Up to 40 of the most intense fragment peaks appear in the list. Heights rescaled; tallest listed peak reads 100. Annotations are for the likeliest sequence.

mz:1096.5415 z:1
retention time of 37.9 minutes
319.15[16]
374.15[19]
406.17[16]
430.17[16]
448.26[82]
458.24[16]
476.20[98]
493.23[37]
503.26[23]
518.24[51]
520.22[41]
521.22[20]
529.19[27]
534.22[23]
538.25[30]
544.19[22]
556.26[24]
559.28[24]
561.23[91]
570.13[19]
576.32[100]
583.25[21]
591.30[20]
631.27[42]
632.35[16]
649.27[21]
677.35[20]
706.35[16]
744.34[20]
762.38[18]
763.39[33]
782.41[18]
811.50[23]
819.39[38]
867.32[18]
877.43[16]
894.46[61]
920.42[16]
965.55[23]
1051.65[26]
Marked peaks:
y4	448.26
y5	576.32
y8	894.46
b4	374.15
b5	521.22
b6	649.27
b7	762.38
b8	819.39
y5-NH3	559.28
y6-NH3	706.35
y7-NH3	763.39
y8-NH3	877.43
b6-H2O	631.27
b7-H2O	744.34
a5	493.23
int NGF	319.15
Interpretation: AMNGFQIGMK - 99%
Modifications: none
Chemical formula: C47H77N13O13S2
Calculated monoisotopic mass: 1095.5205 Da
Precursor mass error: +12.5 ppm
Explained intensity: 45%
Cleavages seen: 6 of 9
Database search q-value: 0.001

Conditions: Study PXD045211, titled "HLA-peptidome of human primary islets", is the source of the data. Material from Homo sapiens was analysed. Conditions of this sample: material: pancreatic islets; clinical group: non-diabetic donor; treatment: none (untreated); extract: HLA class I-bound peptides (W6/32 immunoprecipitation). There was no protease digestion in this experiment. Instrument: timsTOF SCP.